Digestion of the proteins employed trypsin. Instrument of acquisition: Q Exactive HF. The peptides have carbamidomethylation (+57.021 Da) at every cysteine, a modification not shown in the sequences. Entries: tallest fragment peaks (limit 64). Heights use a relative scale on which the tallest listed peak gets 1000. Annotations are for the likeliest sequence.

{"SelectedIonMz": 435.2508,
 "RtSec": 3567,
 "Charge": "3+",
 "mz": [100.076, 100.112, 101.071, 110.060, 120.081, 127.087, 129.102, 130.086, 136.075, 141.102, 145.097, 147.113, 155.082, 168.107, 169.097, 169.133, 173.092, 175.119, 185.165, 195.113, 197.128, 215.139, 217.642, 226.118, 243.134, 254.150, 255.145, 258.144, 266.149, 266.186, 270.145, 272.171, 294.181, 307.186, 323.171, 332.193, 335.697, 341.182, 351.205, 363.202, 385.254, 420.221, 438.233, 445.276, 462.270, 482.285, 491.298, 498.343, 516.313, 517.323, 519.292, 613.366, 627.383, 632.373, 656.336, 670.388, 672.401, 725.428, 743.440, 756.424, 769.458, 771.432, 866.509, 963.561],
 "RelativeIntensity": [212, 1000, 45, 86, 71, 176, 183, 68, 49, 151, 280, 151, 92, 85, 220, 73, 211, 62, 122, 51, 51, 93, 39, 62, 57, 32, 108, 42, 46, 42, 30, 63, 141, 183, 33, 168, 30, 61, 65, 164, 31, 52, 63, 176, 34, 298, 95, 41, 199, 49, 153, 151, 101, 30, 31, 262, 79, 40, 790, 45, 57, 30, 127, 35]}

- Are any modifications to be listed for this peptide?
  No reportable modification.

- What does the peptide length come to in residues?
  Peptide length = 14 residues.

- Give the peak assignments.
  y1	147.113
y3	332.193
y4	445.276
y5	516.313
y6	613.366
y6++	307.186
y7	670.388
y7++	335.697
y8	769.458
y9	866.509
y10	963.561
y10++	482.285
b2	173.092
b3	270.145
b4	341.182
b5	438.233
y1-H2O	129.102
y1-NH3	130.086
y2-NH3	258.144
b2-H2O	155.082
b4-H2O	323.171
b5-H2O	420.221
a2	145.097
internal GPA	226.118
internal PVG	254.150
internal PAP	266.149
internal PPV	294.181
internal PPVG	351.205
internal PAPP	363.202
internal PAPPV	462.270
internal PAPPVG	519.292
imm Q	101.071

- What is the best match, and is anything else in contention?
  {"ATPAPPVGPALGQK": "99%"}